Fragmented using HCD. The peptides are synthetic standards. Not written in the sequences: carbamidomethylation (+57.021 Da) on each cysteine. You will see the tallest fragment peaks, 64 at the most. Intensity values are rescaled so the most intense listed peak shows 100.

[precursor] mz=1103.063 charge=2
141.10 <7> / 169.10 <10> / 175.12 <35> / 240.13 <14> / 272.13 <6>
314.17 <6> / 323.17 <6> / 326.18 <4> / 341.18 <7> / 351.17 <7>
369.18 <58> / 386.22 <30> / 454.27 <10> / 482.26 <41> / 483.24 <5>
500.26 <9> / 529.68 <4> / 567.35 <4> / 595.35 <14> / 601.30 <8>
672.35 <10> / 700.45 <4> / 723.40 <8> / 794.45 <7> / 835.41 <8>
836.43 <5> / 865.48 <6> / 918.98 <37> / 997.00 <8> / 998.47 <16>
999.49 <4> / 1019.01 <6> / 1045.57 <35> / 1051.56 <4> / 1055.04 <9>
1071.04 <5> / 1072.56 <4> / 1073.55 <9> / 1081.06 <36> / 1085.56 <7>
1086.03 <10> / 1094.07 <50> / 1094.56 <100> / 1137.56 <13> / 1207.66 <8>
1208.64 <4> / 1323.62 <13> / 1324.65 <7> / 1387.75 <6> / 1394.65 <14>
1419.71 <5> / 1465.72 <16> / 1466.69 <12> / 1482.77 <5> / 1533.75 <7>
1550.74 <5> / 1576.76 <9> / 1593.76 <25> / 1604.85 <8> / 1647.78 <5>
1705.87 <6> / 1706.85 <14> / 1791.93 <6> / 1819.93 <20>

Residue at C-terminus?
Arginine, symbol R.

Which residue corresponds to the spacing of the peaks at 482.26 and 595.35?
The spacing comes out at 113.09. That corresponds to leucine or isoleucine (L/I), residue mass 113.08.

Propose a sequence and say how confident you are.
PAAELIQAAWRYYATNPNR
Reliability: high, 99%
Runners-up: none in contention

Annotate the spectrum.
1094.56 [parent-NH3²⁺], 369.18 [b4], 1094.07 [parent-H2O²⁺], 482.26 [b5], 918.98 [y15²⁺], 175.12 [y1], 386.22 [y3], 1593.76 [y13-NH3], 1819.93 [b16], 998.47 [y8], 1465.72 [y12-NH3], 240.13 [b3], 1394.65 [y11-NH3], 1706.85 [y14-NH3], 595.35 [b6], 1323.62 [y10-NH3], 1137.56 [y9-NH3], 454.27 [a5], 672.35 [y6], 169.10 [b2], 500.26 [y4], 601.30 [y5], 1207.66 [b11], 1604.85 [b14], 835.41 [y7], 723.40 [b7], 351.17 [b4-H2O], 794.45 [b8], 1533.75 [b13], 341.18 [a4], 141.10 [a2], 865.48 [b9], 1791.93 [a16], 272.13 [y2-NH3], 1019.01 [y17²⁺], 1705.87 [b15], 314.17 [int. AEL], 567.35 [a6], 1051.56 [b10]

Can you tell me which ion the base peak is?
m/z 1094.56 represents parent-NH3²⁺, namely the whole peptide after loss of ammonia.